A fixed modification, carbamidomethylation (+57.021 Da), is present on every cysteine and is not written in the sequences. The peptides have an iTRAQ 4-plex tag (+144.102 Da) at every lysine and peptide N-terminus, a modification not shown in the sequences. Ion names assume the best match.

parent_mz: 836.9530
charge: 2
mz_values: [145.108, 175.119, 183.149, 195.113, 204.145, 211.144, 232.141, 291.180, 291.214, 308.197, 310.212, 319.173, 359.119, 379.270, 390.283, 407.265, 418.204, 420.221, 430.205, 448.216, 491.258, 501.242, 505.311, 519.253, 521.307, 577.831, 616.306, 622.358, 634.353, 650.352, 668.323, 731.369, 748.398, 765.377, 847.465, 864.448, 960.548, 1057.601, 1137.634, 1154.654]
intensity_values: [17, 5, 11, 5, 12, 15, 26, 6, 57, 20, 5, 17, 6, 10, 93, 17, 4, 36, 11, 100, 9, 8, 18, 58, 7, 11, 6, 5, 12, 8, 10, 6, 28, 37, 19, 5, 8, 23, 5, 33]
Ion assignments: {"tag ion": 145.108, "internal PL-CO": 183.149, "internal PP": 195.113, "a1": 204.145, "internal PL": 211.144, "b1": 232.141, "a2": 291.180, "y1": 291.214, "internal PPL": 308.197, "internal PLV": 310.212, "b2": 319.173, "internal NED": 359.119, "y2": 390.283, "internal PPLV": 407.265, "a3": 420.221, "b3-H2O": 430.205, "b3": 448.216, "a4": 491.258, "b4-H2O": 501.242, "y3": 505.311, "b4": 519.253, "internal PPLVN": 521.307, "y9 2+": 577.831, "b5": 616.306, "y4": 634.353, "internal PPLVNE": 650.352, "internal PLVNED": 668.323, "y5-NH3": 731.369, "y5": 748.398, "y6": 847.465, "y7": 960.548, "y8": 1057.601, "y9-NH3": 1137.634, "y9": 1154.654}
Proposed peptides: {"SSEAPPLVNEDVK": 0.99}
Mass error: -0.5 ppm
Intensity explained: 92%
Source protein: Dolichyl-diphosphooligosaccharide--protein glycosyltransferase subunit 1 (Rpn1, Q91YQ5)
Location: 26-38
Precursor neutral mass: 1671.891 Da

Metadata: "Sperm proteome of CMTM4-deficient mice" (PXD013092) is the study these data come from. The sample derives from Mus musculus. Sample details: material: sperm; itraq mix: Cmtm4 knockout and wild type. Proteins were cut into peptides with trypsin. Run on Q Exactive.